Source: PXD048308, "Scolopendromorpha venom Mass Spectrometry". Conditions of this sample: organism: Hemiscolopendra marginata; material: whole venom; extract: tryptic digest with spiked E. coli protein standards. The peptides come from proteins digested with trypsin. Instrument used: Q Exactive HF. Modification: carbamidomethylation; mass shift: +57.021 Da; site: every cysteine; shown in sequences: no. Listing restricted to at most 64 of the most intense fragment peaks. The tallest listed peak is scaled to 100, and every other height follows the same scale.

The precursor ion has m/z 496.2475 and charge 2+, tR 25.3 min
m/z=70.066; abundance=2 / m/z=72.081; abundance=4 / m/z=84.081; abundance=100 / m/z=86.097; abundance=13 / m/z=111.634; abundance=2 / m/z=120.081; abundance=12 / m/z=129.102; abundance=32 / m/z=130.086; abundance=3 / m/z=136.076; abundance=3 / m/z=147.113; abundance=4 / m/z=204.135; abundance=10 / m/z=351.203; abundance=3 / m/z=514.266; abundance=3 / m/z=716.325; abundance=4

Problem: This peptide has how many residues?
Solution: Residue count: 8.

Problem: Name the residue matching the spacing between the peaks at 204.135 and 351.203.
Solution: They sit 147.068 apart, and that matches phenylalanine (F) (residue mass 147.068).

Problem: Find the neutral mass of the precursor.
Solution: By the relation M = (m/z − 1.00728) × 2, M is 990.480 Da.

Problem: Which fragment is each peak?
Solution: 84.08 K-NH3 immonium, 129.10 y1-H2O, 120.08 F immonium, 204.14 y2, 716.33 y6, 147.11 y1, 351.20 y3, 130.09 y1-NH3, 514.27 y4, 136.08 Y immonium

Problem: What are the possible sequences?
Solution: KFSDYFGK, probability 0.99

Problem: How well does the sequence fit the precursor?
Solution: The computed m/z is 496.2478; the error is therefore -0.6 ppm.